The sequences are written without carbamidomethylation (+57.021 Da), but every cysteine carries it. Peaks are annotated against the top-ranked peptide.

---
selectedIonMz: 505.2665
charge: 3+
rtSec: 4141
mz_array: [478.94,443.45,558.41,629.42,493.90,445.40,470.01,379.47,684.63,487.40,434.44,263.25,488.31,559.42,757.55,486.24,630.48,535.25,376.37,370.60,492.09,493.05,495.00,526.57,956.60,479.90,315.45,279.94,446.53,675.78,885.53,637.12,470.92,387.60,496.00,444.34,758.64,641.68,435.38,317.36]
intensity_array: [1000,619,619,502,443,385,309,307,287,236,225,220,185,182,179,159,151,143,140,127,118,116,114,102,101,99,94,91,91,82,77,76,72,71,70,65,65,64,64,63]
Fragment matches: 317.36 y2 +K(+42.01)K, 445.40 y3 +Q, 558.41 y4 +L, 279.94 y4^2, 637.12 y10^2, 956.60 b8, 478.94 b8^2, 535.25 b9^2 +L, 470.01 b8-H2O^2, 526.57 b9-H2O^2, 315.45 y5^2 or b5^2, 379.47 y6^2 or b6^2, 434.44 b7-H2O^2 or y7-H2O^2, 443.45 y7^2 or b7^2, 629.42 y5 or b5, 684.63 b11^2 or y11-H2O^2, 757.55 y6 or b6, 446.53 y3 M+1, 559.42 y4 M+1
Candidate: QLEEEQQALQK(+42.01)K (likely); QLEEEQQALQKK(+42.01) (long shot)
The doubt is over which residue is modified.
Protein match: Tropomyosin beta chain (TPM2, P07951); Residues: 38-49; Precursor neutral mass: 1512.778 Da

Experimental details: The origin of the sample is Homo sapiens. Conditions of this sample: material: carotid atherosclerotic plaque tissue; clinical group: carotid atherosclerosis; method: SDS-PAGE in-gel tryptic digest, label-free LC-MS/MS; fraction: gel band 13. Proteolysis: trypsin. Fragmentation | CID. MS2 resolution: low (0.5 m/z tolerance).